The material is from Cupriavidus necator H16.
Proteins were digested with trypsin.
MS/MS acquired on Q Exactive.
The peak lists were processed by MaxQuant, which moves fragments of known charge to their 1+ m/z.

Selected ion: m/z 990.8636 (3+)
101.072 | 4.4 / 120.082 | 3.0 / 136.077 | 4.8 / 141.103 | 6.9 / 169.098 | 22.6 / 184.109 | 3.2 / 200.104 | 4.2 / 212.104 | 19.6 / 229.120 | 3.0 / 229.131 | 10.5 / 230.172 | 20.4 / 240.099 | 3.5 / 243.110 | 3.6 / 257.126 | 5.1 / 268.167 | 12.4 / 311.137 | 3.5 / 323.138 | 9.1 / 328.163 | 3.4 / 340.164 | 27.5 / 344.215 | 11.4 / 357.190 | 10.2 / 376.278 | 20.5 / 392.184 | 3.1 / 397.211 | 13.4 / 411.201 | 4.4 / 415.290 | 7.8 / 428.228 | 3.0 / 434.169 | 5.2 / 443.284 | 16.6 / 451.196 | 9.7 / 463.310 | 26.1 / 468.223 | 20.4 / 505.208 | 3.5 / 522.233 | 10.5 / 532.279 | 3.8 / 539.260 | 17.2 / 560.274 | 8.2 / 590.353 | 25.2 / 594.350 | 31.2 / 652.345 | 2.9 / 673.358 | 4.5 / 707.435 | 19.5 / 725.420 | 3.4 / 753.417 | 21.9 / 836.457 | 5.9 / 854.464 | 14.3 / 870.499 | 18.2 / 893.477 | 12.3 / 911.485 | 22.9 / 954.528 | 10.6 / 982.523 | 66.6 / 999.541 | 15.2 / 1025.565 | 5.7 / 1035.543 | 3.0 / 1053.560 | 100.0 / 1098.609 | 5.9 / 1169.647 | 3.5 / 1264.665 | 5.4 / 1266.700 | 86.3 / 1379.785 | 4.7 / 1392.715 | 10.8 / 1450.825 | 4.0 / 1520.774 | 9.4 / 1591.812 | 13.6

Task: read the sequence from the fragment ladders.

Given a precursor m/z of 990.8636 and a charge of 3+, the neutral mass equals 2969.569 Da.

y-ion series, C-terminus onward, starting at 19.018 (water plus a proton):
y1 376.278: +357.260 = K(+229.16)
y2 463.310: +87.032 = S
y3 594.350: +131.040 = M
y4 707.435: +113.085 = L/I
y5 870.499: +163.064 = Y
y6 999.541: +129.042 = E
y7 1098.609: +99.068 = V
y8 1169.647: +71.038 = A
y9 1266.700: +97.053 = P
y10 1379.785: +113.085 = L/I
y11 1450.825: +71.040 = A
Delta (MH+ - last y): 1519.75 = a stretch of undetermined residues

b series, read from the N-terminus, beginning at a proton (1.007):
b1 344.215: +343.208 = N with the terminal +229.16
b2 443.284: +99.069 = V
b3 590.353: +147.069 = F
b4 753.417: +163.064 = Y
b5 854.464: +101.047 = T
b6 911.485: +57.021 = G
b7 982.523: +71.038 = A
b8 1053.560: +71.037 = A
b10 1264.665: +211.105 = a gap that may be N + P (this step gives no order)
b11 1392.715: +128.050 = Q
b12 1520.774: +128.059 = Q
b13 1591.812: +71.038 = A

So far the sequence reads (+229.16)-NVFYTGAA{211.105}QQALPAVEYLMSK(+229.16), with masses in place of the unread parts. Leu and Ile weigh the same, so both are written L.

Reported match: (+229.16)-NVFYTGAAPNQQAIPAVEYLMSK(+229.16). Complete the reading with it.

PN weighs 211.096, for the gap of 211.105.
Calculated mass 2969.573 Da; observed 2969.569 Da.

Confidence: 99%
Peak labels:
mz,ion
1053.56,b8
1266.70,y9
982.52,b7
594.35,y3
340.16,internal PNQ
463.31,y2
590.35,b3
911.49,b6
169.10,internal AP
753.42,b4
376.28,y1
230.17,whole tag
468.22,internal PNQQ
212.10,internal PN
707.44,y4
870.50,y5
539.26,internal PNQQA
443.28,b2
999.54,y6
854.46,b5
1591.81,b13
397.21,internal PAVE
268.17,internal PAV
893.48,b6-H2O
344.22,b1
1392.72,b11
954.53,a7
229.13,internal QQ-CO
1520.77,b12
560.27,internal PAVEY
415.29,a2
141.10,internal AP-CO
836.46,b5-H2O
1098.61,y7
1025.57,a8
1264.67,b10
257.13,internal QQ
136.08,imm Y
1379.79,y10
673.36,internal PAVEYL
101.07,imm Q
411.20,internal APNQ
200.10,internal QA
1450.83,y11
243.11,internal NQ
1169.65,y8
725.42,a4
328.16,internal QQA
184.11,internal PN-CO
392.18,internal VEY
120.08,imm F
1035.54,b8-H2O
229.12,internal VE
652.35,internal PNQQAI